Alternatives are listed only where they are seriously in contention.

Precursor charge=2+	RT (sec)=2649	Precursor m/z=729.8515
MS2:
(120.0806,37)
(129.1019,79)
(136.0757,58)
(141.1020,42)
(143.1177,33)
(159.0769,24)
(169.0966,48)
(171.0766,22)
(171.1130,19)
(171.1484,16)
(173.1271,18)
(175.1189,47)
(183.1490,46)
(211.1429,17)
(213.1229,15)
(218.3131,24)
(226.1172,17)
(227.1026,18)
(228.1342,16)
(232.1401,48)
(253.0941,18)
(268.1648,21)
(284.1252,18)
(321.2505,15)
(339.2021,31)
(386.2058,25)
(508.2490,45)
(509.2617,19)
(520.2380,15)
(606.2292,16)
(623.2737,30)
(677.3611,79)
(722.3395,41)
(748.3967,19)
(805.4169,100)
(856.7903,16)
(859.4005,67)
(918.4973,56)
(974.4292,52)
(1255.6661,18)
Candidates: {"TGINVDHVDFEGR": 0.99}
Precursor error: -1.0 ppm
Explained intensity: 31%
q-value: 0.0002
Precursor neutral mass: 1457.688 Da
Cleavage: one end was not made by the enzyme
Order taken from the database: T1-G2, I3-N4, F10-E11
Peaks accounted for:
ion	m/z
y1	175.1189
y2	232.1401
y4	508.2490
y5	623.2737
y6	722.3395
y7	859.4005
y8	974.4292
b2	159.0769
b4	386.2058
imm F	120.0806

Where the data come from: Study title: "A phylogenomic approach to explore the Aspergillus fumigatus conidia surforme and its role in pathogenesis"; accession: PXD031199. The sample: material: conidial surface peptides (trypsin shaving); medium: potato dextrose agar. The protease used was trypsin. Instrument | Q Exactive HF.